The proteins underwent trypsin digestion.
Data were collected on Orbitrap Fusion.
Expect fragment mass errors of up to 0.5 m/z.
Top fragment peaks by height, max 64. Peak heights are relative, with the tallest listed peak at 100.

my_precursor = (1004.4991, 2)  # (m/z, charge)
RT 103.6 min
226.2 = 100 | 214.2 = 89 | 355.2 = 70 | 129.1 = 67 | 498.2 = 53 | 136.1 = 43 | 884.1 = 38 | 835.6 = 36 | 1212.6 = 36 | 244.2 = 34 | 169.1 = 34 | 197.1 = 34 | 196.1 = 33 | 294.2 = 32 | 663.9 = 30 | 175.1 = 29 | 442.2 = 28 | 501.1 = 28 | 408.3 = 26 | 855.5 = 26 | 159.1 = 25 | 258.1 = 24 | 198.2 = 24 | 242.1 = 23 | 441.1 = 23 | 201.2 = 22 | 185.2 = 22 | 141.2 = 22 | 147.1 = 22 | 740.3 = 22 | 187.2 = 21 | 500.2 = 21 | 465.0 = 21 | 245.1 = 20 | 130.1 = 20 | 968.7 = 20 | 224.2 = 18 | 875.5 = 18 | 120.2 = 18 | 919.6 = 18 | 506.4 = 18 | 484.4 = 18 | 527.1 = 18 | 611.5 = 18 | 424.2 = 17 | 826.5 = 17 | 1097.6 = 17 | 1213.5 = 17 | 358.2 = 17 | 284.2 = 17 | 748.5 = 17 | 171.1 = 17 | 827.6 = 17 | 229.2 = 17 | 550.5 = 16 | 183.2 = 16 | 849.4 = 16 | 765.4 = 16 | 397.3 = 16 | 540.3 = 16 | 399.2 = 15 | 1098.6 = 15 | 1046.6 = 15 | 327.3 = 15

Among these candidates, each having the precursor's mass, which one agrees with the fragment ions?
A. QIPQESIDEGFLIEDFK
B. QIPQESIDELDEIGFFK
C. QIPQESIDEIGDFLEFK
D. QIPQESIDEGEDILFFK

B fits best.

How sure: secure
Peak labels: imm(F) at 120.2, y1-H2O at 129.1, y1 at 147.1, a2 at 214.2, b2-H2O at 224.2, b2 at 242.1, y2 at 294.2, y3-NH3 at 424.2, y3 at 441.1, y4 at 498.2, y6 at 740.3, y14++ at 835.6, y7 at 855.5, y15++ at 884.1, y9 at 1097.6, y10 at 1212.6, y10 iso1 at 1213.5